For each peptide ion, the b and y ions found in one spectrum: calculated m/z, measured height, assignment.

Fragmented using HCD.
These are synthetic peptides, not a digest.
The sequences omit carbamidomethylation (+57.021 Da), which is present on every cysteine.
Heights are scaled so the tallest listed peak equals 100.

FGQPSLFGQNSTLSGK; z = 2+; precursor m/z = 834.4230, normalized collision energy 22
291.166 2 y3
333.156 5 b3
630.325 3 b6
668.349 18 y13^2+
732.378 2 y14^2+
777.393 3 b7
834.414 100 b8
891.453 5 y9
1038.521 5 y10
1335.690 9 y13

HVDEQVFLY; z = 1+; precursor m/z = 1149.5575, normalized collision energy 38
237.135 100 b2
295.165 1 y2
352.162 40 b3
481.204 43 b4
609.263 57 b5
708.331 18 b6
855.400 4 b7

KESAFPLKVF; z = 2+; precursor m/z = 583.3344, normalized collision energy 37
166.086 32 y1
258.145 24 b2
265.155 36 y2
330.671 4 b6^2+
345.177 8 b3
393.250 28 y3
416.214 12 b4
500.795 8 b9^2+
563.282 96 b5
603.386 28 y5
660.335 16 b6
750.455 4 y6
773.419 100 b7
901.514 20 b8
908.524 4 y8
1037.567 8 y9

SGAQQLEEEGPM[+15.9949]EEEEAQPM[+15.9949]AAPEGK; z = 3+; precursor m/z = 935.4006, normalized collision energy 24
147.113 2 y1
204.134 15 y2
344.156 9 b4
360.173 2 y7^2+
408.700 44 y8^2+
430.230 85 y4
472.215 9 b5
472.729 4 y9^2+
501.267 14 y5
572.304 8 y6
585.299 21 b6
714.342 21 b7
719.339 5 y7
816.392 100 y8
843.384 12 b8
888.377 8 y16^2+
916.888 9 y17^2+
944.451 16 y9
972.427 25 b9
981.409 2 y18^2+
1015.488 12 y10
1029.448 13 b10
1045.930 5 y19^2+
1110.451 3 y20^2+
1144.530 8 y11
1166.993 2 y21^2+
1231.023 2 y22^2+
1273.573 8 y12
1402.615 5 y13
1531.622 6 b14
1789.707 3 b16
1860.744 3 b17
1988.803 11 b18

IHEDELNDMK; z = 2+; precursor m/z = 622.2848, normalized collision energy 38
147.113 20 y1
251.150 100 b2
278.153 22 y2
380.193 8 b3
393.180 6 y3
495.220 3 b4
507.223 6 y4
565.743 15 y9^2+
620.307 5 y5
624.262 10 b5
737.346 3 b6
749.350 5 y6
851.389 2 b7
864.377 10 y7
966.416 3 b8
993.419 13 y8

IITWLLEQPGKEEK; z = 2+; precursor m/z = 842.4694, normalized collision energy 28
147.113 12 y1
227.175 39 b2
276.155 19 y2
328.223 32 b3
405.198 12 y3
514.302 44 b4
529.280 2 y9^2+
533.293 4 y4
585.822 8 y10^2+
590.314 5 y5
627.386 34 b5
678.862 31 y11^2+
687.367 99 y6
729.385 100 y12^2+
740.471 10 b6
769.417 1 b13^2+
785.927 15 y13^2+
815.426 22 y7
869.513 9 b7
944.468 57 y8
997.572 10 b8
1057.552 89 y9
1170.636 53 y10
1356.716 20 y11
1408.783 7 b12
1457.763 33 y12
1537.826 6 b13

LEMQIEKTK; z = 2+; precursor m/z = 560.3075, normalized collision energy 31
147.113 11 y1
243.134 93 b2
248.160 15 y2
373.724 3 y6^2+
374.174 6 b3
376.255 23 y3
439.244 48 y7^2+
502.233 15 b4
503.766 22 y8^2+
505.298 28 y4
615.317 4 b5
618.382 47 y5
744.360 2 b6
746.441 37 y6
877.481 100 y7
973.502 4 b8
1006.524 26 y8

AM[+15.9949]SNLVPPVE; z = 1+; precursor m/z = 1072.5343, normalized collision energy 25
441.234 100 y4
533.239 4 b5
540.303 2 y5
632.307 12 b6
925.481 2 b9

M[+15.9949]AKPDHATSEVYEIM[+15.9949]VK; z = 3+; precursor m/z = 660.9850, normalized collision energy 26
147.113 13 y1
219.080 7 b2
348.660 60 b6^2+
384.179 73 b7^2+
393.217 13 y3
434.703 80 b8^2+
478.219 20 b9^2+
506.301 20 y4
542.740 93 b10^2+
592.274 67 b11^2+
635.343 27 y5
673.806 13 b12^2+
696.313 20 b6
738.327 27 b13^2+
798.407 100 y6
817.890 20 y14^2+
868.398 13 b8
897.475 40 y7
1026.518 20 y8
1113.550 40 y9
1214.597 27 y10